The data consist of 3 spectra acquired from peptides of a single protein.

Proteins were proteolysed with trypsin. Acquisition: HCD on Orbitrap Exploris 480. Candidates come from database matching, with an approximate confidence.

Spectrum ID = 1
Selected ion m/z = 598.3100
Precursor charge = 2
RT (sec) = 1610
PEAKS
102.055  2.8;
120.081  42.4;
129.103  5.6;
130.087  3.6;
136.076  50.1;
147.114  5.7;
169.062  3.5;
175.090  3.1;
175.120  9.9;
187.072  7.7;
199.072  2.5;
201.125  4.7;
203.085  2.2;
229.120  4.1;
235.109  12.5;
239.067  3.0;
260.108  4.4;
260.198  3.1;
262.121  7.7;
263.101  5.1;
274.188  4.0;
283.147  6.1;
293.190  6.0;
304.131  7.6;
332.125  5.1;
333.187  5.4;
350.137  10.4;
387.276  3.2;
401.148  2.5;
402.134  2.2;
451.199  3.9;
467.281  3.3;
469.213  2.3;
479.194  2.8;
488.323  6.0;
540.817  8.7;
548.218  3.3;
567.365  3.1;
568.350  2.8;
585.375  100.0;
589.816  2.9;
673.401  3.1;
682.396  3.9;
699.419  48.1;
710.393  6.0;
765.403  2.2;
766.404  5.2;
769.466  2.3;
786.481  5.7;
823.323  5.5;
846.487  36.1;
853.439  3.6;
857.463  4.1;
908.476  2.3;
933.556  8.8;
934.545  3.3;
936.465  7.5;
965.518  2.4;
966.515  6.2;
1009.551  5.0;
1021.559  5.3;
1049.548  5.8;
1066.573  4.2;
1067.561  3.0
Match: EGYFNPTLVR
Confidence: almost certain, 99%
Peaks accounted for: 585.38 = y5 | 136.08 = immonium Y | 699.42 = y6 | 120.08 = immonium F | 846.49 = y7 | 350.14 = b3 | 175.12 = y1 | 262.12 = int(FN) | 187.07 = b2 | 293.19 = y5^2 | 488.32 = y4 | 1049.55 = y9-17 | 332.13 = b3-18 | 1009.55 = y8 | 1066.57 = y9 | 274.19 = y2 | 682.40 = y6-17 | 169.06 = b2-18 | 387.28 = y3 | 567.37 = y5-18 | 102.06 = a1 | 568.35 = y5-17 | 479.19 = b4-18

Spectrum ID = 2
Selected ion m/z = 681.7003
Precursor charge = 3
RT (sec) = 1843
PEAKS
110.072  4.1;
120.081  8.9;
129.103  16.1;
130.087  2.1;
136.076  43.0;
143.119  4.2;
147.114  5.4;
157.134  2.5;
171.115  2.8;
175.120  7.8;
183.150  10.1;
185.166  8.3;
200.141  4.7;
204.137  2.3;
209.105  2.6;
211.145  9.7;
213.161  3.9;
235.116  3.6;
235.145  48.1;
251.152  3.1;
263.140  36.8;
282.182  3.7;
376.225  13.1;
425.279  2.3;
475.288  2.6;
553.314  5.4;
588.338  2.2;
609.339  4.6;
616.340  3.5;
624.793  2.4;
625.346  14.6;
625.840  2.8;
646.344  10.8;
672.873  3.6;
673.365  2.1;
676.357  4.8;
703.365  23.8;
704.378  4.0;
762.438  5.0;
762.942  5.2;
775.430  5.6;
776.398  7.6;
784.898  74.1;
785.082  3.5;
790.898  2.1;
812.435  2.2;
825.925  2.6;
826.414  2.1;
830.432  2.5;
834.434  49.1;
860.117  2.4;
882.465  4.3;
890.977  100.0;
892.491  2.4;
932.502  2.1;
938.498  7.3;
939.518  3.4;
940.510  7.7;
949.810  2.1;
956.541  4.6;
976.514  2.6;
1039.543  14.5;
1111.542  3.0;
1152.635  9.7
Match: YVLVYNGEIYNAEALRR
Confidence: almost certain, 99%
Peaks accounted for: 890.98 = y15^2 | 784.90 = y13^2 | 834.43 = y14^2 | 235.15 = a2 | 136.08 = immonium Y | 263.14 = b2 | 703.37 = y12^2 | 376.23 = b3 | 646.34 = y11^2 | 185.17 = int(VL-28) | 175.12 = y1 | 940.51 = y16^2 | 553.31 = y9^2 | 882.47 = y15-17^2 | 213.16 = int(VL) | 825.93 = y14-17^2 | 812.44 = y7-17

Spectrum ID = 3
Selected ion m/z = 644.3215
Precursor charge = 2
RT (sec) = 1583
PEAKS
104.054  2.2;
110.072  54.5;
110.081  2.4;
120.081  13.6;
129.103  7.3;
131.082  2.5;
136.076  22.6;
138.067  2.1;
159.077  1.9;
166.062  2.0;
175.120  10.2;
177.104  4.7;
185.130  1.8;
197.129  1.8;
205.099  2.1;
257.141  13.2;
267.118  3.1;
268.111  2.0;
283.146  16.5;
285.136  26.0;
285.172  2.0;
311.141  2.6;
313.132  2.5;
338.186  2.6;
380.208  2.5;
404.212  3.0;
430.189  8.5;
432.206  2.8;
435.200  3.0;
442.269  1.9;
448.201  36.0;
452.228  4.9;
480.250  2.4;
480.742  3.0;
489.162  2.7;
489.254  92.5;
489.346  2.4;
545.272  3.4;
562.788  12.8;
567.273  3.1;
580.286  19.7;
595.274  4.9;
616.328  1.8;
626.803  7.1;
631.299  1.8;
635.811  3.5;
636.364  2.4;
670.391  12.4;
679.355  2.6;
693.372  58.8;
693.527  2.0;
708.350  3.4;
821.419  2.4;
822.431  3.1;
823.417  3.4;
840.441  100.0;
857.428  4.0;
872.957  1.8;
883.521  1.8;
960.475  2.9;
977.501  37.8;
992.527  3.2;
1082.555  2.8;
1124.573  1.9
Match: YFHFLQNYR
Confidence: almost certain, 99%
Peaks accounted for: 840.44 = y6 | 489.25 = y7^2 | 693.37 = y5 | 110.07 = immonium H | 977.50 = y7 | 448.20 = b3 | 285.14 = int(FH) | 136.08 = immonium Y | 580.29 = y4 | 283.15 = a2 | 120.08 = immonium F | 257.14 = int(FH-28) | 562.79 = y8^2 | 175.12 = y1 | 430.19 = b3-18 | 595.27 = b4 | 452.23 = y3 | 635.81 = parent-17^2 | 708.35 = b5 | 823.42 = y6-17 | 567.27 = a4 | 480.74 = y7-17^2 | 435.20 = y3-17 | 960.48 = y7-17 | 432.21 = int(FHF) | 338.19 = y2 | 311.14 = b2 | 1124.57 = y8

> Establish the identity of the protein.
asparagine synthase (glutamine-hydrolyzing) (asnB, A0A4P6HQK1, Solidesulfovibrio carbinolicus).

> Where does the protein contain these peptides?
YVLVYNGEIYNAEALRR (75-91), YFHFLQNYR (388-396), EGYFNPTLVR (601-610).

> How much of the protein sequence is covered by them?
They cover 6% of the protein, 36 of its 640 residues.